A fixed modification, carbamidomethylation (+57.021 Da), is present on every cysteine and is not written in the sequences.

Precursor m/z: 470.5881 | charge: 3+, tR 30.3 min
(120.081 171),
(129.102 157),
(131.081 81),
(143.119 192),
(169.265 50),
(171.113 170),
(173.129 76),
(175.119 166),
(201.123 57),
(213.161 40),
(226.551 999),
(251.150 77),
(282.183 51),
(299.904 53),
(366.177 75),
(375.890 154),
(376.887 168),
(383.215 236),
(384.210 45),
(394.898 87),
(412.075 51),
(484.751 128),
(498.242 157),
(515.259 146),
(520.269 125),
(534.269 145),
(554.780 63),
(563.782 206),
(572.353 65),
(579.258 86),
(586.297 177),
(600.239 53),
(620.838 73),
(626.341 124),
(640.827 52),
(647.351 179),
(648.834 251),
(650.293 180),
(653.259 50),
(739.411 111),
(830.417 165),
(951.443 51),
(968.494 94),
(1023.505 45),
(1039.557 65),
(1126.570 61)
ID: IGLSANDLKDHAR
Probability correct: 99%
Modifications: none | Elemental formula: C59H100N20O20 | Calculated mass: 1408.7423 Da | Error: +0.1 ppm
Ion assignments: y1+ 175.119 | y3+ 383.215 | y4+ 498.242 | y5+ 626.341 | y8+ 968.494 | y8++ 484.751 | y9++ 520.269 | y10+ 1126.570 | y10++ 563.782 | y12++ 648.834 | b2+ 171.113 | y10-H2O++ 554.780 | a2+ 143.119

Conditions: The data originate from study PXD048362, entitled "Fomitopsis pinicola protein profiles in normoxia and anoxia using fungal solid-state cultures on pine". The sample was taken from Fomitopsis pinicola. Peptides were generated by digestion with trypsin. Instrument for these spectra: Orbitrap Exploris 480.